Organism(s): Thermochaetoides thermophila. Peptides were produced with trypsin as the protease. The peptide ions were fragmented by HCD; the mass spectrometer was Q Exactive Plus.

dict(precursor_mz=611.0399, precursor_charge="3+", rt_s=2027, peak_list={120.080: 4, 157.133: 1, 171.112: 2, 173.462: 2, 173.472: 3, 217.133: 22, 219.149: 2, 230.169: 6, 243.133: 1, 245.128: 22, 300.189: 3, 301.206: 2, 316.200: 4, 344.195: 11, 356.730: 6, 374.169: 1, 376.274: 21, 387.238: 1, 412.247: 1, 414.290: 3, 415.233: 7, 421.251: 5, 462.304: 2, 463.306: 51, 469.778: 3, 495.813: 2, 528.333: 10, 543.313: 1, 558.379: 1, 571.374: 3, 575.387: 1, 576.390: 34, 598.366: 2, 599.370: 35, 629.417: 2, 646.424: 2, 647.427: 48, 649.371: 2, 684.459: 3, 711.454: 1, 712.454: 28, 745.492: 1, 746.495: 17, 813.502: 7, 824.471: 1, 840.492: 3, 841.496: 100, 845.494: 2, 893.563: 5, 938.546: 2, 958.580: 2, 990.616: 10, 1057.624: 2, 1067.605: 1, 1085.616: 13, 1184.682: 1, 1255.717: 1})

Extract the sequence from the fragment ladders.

The precursor sits at m/z 611.0399 with charge 3+, so the neutral mass is 1830.098 Da.

y series, read from the C-terminus, beginning at water plus a proton (19.018):
y1 376.274: +357.256 = K(+229.16)
y2 463.306: +87.032 = S
y3 576.390: +113.084 = L/I
y4 647.427: +71.037 = A
y5 746.495: +99.068 = V
y6 893.563: +147.068 = F
y7 990.616: +97.053 = P
Last y -> MH+ (whole peptide): 840.49 = an unread stretch

Reading the b ions from the N-terminus, with a proton (1.007) as the start:
b1 301.206: +300.199 = A with the terminal +229.16
b2 414.290: +113.084 = L/I
b3 528.333: +114.043 = N
b4 599.370: +71.037 = A
b5 712.454: +113.084 = L/I
b6 841.496: +129.042 = E
b7 938.546: +97.050 = P
b8 1085.616: +147.070 = F
b9 1184.682: +99.066 = V
b10 1255.717: +71.035 = A
Difference between MH+ less water and the last b ion: 557.38 = an unread stretch

Match: [TMT6plex]-ALNALEPFVALSK[TMT6plex], calculated mass 1830.102 Da. The mass differences alone cannot distinguish L from I.

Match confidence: 0.99
Labelled peaks: b6 (841.496), y2 (463.306), y4 (647.427), b4 (599.370), y3 (576.390), b5 (712.454), internal PF (245.128), internal PF-CO (217.133), y1 (376.274), y5 (746.495), b8 (1085.616), internal PFV (344.195), y7 (990.616), b3 (528.333), a6 (813.502), internal PFVA (415.233), tag ion (230.169), y6 (893.563), Imm-F (120.080), a4 (571.374), b2 (414.290), a5 (684.459), b1 (301.206), a8 (1057.624), internal VA (171.112), y7^2 (495.813), b7 (938.546), y4-H2O (629.417), b9 (1184.682), b10 (1255.717), y3-H2O (558.379), b8-H2O (1067.605), internal EPF (374.169), b6-NH3 (824.471), internal LE (243.133)